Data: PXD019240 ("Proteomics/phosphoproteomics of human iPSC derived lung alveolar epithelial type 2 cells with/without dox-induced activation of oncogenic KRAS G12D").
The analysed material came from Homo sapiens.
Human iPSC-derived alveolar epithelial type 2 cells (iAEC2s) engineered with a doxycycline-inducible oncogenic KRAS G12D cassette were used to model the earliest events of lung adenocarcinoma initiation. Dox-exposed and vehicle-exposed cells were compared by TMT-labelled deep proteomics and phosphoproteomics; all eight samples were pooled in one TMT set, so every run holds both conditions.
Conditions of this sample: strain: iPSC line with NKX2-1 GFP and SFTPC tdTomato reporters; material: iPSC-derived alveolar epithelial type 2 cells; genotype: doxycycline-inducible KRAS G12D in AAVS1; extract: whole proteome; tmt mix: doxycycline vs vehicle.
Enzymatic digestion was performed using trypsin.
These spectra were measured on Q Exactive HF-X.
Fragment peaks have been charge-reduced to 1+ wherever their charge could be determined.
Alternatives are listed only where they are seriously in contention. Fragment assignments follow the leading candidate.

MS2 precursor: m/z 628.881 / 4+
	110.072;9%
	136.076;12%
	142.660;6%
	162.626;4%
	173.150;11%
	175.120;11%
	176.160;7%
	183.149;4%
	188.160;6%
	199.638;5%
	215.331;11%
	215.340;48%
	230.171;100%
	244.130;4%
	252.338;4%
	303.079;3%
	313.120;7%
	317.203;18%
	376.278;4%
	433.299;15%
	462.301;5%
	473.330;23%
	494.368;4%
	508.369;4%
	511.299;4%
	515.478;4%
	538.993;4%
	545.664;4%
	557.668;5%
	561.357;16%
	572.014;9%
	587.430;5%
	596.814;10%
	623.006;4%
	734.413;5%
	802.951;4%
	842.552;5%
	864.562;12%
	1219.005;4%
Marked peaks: 376.278 -> y1+ +K(+229.16); 433.299 -> y2+ +G; 561.357 -> y3+ +Q; 317.203 -> b1+ +(+229.16)-S; 557.668 -> b10+++; 230.171 -> intact tag
Putative peptide: (+229.16)-SPNQGK(+229.16)K(+229.16)GEGAPIQGK(+229.16) - fairly confident
Formula: C99[13C]16H194N26[15N]4O31
Calculated mass: 2511.4944 Da
Backbone bonds with an ion: 5 of 15
Protein match: Ribosome-binding protein 1 (RRBP1, Q9P2E9)
Precursor neutral mass: 2511.495 Da